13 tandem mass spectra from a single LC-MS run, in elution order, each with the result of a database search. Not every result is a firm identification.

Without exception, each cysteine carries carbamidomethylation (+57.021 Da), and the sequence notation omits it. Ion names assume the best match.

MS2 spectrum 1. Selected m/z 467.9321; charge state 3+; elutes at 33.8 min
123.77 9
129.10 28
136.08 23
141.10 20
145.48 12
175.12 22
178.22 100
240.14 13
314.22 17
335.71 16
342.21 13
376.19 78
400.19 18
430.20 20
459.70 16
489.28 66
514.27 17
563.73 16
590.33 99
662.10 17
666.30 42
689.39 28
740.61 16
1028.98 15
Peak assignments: {"175.12": "y1 +R", "376.19": "y3 +SN", "489.28": "y4 +I", "590.33": "y5 +T", "342.21": "b2 +K[GG]V", "314.22": "a2"}
Sequence: K[GG]VEK[GG]VTISNR
Match confidence: probable, 85%

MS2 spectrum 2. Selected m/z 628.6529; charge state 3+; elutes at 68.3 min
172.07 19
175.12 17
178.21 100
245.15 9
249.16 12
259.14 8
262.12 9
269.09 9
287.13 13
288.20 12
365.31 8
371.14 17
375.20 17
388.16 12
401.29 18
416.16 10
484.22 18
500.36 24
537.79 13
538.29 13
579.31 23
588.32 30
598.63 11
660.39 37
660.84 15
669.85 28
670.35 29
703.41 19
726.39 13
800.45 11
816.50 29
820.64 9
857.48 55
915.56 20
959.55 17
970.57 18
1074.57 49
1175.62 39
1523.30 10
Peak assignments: {"175.12": "y1 +R", "288.20": "y2 +L", "401.29": "y3 +I", "500.36": "y4 +V", "660.39": "y5 +C", "959.55": "y7 +GK[GG]", "1074.57": "y8 +N[Deamidated]", "537.79": "y8++", "1175.62": "y9 +T", "588.32": "y9++", "669.85": "y10++ +Y", "726.39": "y11++ +L", "172.07": "b2 +GN", "579.31": "y9-H2O++", "660.84": "y10-H2O++", "269.09": "b3-NH3", "416.16": "b4-NH3", "375.20": "internal NFL", "538.29": "y8++ 13C", "670.35": "y10++ 13C"}
Sequence: GNNFLYTN[Deamidated]GK[GG]CVILR
Match confidence: probable, 90%

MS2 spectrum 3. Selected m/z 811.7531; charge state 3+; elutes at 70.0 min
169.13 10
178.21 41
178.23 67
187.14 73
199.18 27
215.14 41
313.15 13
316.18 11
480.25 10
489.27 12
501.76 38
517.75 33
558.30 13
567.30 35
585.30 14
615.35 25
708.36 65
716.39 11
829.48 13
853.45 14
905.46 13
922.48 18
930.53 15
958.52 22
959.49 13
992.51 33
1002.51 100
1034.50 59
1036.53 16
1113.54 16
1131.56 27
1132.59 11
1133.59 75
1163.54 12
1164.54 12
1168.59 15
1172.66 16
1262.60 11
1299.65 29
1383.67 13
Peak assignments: {"708.36": "y6", "922.48": "y8 +TL", "1036.53": "y9 +N", "1133.59": "y10 +P", "567.30": "y10++", "1383.67": "y12 +SY", "853.45": "b7", "1299.65": "b11", "905.46": "y8-NH3", "558.30": "y10-H2O++", "1002.51": "y17-H2O++", "313.15": "internal PNT"}
Sequence: LPAEEK[GG]APVSYPNTLPESFTK isolated at M+1
Match confidence: probable, 90%

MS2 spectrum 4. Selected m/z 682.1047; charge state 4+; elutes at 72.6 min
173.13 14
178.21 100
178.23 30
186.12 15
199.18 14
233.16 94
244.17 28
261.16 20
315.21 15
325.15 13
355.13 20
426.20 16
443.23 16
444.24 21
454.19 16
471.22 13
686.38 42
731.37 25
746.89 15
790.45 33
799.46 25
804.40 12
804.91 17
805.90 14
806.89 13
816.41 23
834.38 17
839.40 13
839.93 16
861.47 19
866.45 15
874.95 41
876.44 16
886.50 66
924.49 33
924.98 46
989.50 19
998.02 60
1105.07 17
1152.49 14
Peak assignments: {"244.17": "y2 +PK", "315.21": "y3 +A", "444.24": "y4 +E", "686.38": "y5 +K[GG]", "799.46": "y6 +I", "886.50": "y7 +S", "746.89": "y13++", "874.95": "y16++ +AAN", "924.49": "y17++ +V", "998.02": "y18++ +F", "261.16": "b2 +FI", "731.37": "b6", "804.40": "b21+++", "989.50": "y18-NH3++", "233.16": "a2", "443.23": "internal K[GG]EA"}
Sequence: FIQENVFVAANHN[Deamidated]GSPLSIK[GG]EAPK
Match confidence: probable, 85%

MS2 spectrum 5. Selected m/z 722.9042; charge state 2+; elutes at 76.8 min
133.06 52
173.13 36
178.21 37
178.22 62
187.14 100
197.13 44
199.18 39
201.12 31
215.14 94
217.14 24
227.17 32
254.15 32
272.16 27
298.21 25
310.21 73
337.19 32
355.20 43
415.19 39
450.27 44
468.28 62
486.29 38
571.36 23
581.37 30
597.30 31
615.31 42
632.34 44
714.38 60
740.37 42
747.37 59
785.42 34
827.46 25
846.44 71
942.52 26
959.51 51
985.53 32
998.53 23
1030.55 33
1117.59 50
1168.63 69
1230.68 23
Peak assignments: {"133.06": "y1 +N", "632.34": "y5", "747.37": "y6 +D", "846.44": "y7 +V", "959.51": "y8 +L", "1030.55": "y9 +A", "1117.59": "y10 +S", "1230.68": "y11 +L", "215.14": "b2 +LT", "486.29": "b5 +LSA", "615.31": "y5-NH3", "197.13": "b2-H2O", "310.21": "b3-H2O", "468.28": "b5-H2O", "581.37": "b6-H2O", "187.14": "a2", "714.38": "p-NH3++", "173.13": "internal LS-CO", "201.12": "internal LS", "254.15": "internal LSA-H2O", "272.16": "internal LSA", "415.19": "internal DGK[GG]"}
Sequence: LTLSALVDGK[GG]SIN
Match confidence: secure, 99%
Peptide ends: one end was not made by the enzyme

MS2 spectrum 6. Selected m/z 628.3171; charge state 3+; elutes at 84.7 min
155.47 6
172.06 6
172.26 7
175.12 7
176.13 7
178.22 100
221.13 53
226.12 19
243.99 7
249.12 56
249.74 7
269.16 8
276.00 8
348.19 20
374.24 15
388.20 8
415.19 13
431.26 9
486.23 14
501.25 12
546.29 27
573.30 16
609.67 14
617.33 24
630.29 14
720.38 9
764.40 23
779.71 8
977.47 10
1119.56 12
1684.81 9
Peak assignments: {"374.24": "y2 +K[GG]L", "431.26": "y3 +G", "546.29": "y4 +N[Deamidated]", "617.33": "y5 +A", "764.40": "y6 +F", "249.12": "b2 +TF", "348.19": "b3 +V", "573.30": "b5 +PQ", "720.38": "b6 +F", "977.47": "b8 +QE", "1119.56": "b10 +AA", "221.13": "a2", "226.12": "internal PQ", "415.19": "internal N[Deamidated]GK[GG]", "486.23": "internal AN[Deamidated]GK[GG]", "501.25": "internal PQFQ"}
Sequence: TFVPQFQEAAFAN[Deamidated]GK[GG]L
Match confidence: probable, 90%

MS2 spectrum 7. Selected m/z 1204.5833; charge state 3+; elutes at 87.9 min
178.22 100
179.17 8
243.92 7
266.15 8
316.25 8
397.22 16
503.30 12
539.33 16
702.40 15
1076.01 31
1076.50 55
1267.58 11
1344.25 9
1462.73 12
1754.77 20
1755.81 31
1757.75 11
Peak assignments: {"539.33": "y5", "702.40": "y6 +Y", "1267.58": "y11", "1754.77": "y15", "1076.01": "y18++ +PGK[GG]", "503.30": "b3 +FLK[GG]", "397.22": "internal PGK[GG]", "1076.50": "y18++ 13C"}
Sequence: FLK[GG]SGDAAIVDMVPGK[GG]PMCVESFSDYPPLGR
Match confidence: outside chance, 35%

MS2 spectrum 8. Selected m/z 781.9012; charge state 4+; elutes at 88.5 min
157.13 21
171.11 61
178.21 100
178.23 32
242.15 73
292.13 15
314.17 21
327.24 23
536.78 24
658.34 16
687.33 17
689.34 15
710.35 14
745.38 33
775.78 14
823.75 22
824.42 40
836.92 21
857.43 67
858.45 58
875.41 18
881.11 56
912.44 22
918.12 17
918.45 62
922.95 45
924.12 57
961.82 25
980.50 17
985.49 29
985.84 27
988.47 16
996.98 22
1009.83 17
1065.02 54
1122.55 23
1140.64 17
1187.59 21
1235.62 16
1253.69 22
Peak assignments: {"658.34": "y5", "745.38": "y6 +S", "858.45": "y7 +L", "536.78": "y9++ +DV", "1187.59": "y10 +D", "687.33": "y12++ +SV", "836.92": "y14++ +GK[GG]", "922.95": "y16++ +GN[Deamidated]", "1065.02": "y18++ +HF", "710.35": "y18+++", "823.75": "y22+++", "857.43": "y23+++ +T", "881.11": "y24+++ +A", "924.12": "y25+++ +E", "961.82": "y26+++ +I", "985.49": "y27+++ +A", "171.11": "b2 +VA", "242.15": "b3 +A", "314.17": "internal AIE"}
Sequence: VAAIEATGAVIHFGN[Deamidated]GK[GG]SVDDVLSHFAQR
Match confidence: probable, 90%

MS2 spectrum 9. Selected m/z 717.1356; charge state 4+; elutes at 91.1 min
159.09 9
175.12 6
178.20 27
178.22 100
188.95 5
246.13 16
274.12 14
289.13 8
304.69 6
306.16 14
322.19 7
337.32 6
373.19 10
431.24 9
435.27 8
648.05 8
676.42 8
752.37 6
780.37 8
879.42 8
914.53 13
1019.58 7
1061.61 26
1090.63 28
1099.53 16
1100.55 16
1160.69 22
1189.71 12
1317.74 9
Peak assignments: {"175.12": "y1 +R", "322.19": "y2 +F", "435.27": "y3 +L", "676.42": "y5 +QL", "1019.58": "y7 +TK[GG]", "1090.63": "y8 +A", "1189.71": "y9 +V", "1317.74": "y10 +Q", "780.37": "b8-NH3", "879.42": "b9-NH3"}
Sequence: LGVNNNQGVNIFNYQVATK[GG]QLLFR isolated at M+1
Match confidence: probable, 90%

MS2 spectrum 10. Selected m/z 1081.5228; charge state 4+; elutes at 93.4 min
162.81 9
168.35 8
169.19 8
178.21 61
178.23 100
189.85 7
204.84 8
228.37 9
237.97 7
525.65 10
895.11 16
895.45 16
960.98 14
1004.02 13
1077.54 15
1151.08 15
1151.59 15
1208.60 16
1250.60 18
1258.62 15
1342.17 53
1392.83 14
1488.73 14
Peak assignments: {"1004.02": "y17++", "1077.54": "y18++ +F", "1151.08": "y19++ +F", "1208.60": "y20++ +D", "1342.17": "y23++ +PAV", "895.11": "y23+++", "1250.60": "b12"}
Sequence: LQSGQFGDVGFNPYEPAVDFFSGDVMIHPVTNRPADK[GG]R isolated at M+1
Match confidence: uncertain, 55%

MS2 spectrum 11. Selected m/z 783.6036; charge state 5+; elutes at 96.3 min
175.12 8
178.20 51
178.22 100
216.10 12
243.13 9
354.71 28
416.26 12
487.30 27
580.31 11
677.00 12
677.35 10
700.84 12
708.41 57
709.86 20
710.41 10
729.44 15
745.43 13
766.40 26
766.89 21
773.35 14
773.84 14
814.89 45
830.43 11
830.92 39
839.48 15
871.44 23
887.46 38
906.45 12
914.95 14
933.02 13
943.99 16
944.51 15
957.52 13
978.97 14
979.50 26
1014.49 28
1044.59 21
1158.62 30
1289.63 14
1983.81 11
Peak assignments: {"175.12": "y1 +R", "416.26": "y3 +QL", "487.30": "y4 +A", "729.44": "y5 +K[GG]", "1044.59": "y8 +SDL", "1158.62": "y9 +N", "709.86": "y11++ +EM", "766.40": "y12++ +L", "830.92": "y13++ +E", "887.46": "y14++ +L", "943.99": "y15++ +L", "814.89": "b15++", "871.44": "b16++ +I", "914.95": "b17++ +S", "978.97": "b18++ +Q", "1014.49": "b19++ +A", "700.84": "y11-H2O++", "906.45": "b17-NH3++", "216.10": "internal SQ", "243.13": "internal LE"}
Sequence: IVKPN[Deamidated]GEKPDEFESGISQALLELEMNSDLK[GG]AQLR
Match confidence: probable, 90%

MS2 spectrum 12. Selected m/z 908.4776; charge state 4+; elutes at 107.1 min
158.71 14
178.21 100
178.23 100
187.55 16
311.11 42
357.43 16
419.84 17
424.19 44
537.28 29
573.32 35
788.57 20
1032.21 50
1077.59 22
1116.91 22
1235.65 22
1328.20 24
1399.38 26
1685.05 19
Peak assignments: {"573.32": "y5", "1077.59": "y18++", "1328.20": "y22++", "311.11": "b2 +YM[Oxidation]", "424.19": "b3 +L", "537.28": "b4 +L"}
Sequence: YM[Oxidation]LLPNQVWDSIIQQATK[GG]NVDILKDPETVK isolated at M+1
Match confidence: outside chance, 35%
Lower-ranked matches: YM[Oxidation]LLPNQVWDSIIQQATKNVDILK[GG]DPETVK isolated at M+1 (outside chance, 25%)
Localization is not certain.

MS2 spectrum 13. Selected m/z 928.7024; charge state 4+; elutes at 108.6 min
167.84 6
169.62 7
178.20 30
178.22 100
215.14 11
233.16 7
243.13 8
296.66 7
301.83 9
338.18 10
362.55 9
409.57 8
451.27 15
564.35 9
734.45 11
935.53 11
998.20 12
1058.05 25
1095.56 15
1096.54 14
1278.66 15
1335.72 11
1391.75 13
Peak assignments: {"338.18": "y2 +YR", "451.27": "y3 +L", "564.35": "y4 +L", "734.45": "y6 +GL", "935.53": "y8 +NS", "1095.56": "y9 +C", "1278.66": "b10-H2O", "1391.75": "b11-H2O"}
Sequence: IQK[GG]IQEALEELAEQGDDEFTDVCNSGLLLYR isolated at M+1
Match confidence: uncertain, 60%

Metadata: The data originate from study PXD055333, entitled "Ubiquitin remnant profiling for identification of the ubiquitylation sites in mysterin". The biological source of the sample is Homo sapiens. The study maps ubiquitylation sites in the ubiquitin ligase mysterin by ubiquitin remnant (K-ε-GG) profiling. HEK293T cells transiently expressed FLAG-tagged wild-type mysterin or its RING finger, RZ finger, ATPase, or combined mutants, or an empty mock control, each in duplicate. Sample details: strain: HEK293T; material: cells; genotype: mysterin RING finger mutant (H4014N) overexpression; extract: K-ε-GG ubiquitin remnant peptide enrichment. Peptides were generated by digestion with trypsin. Fragmentation: HCD; instrument: Orbitrap Fusion Lumos.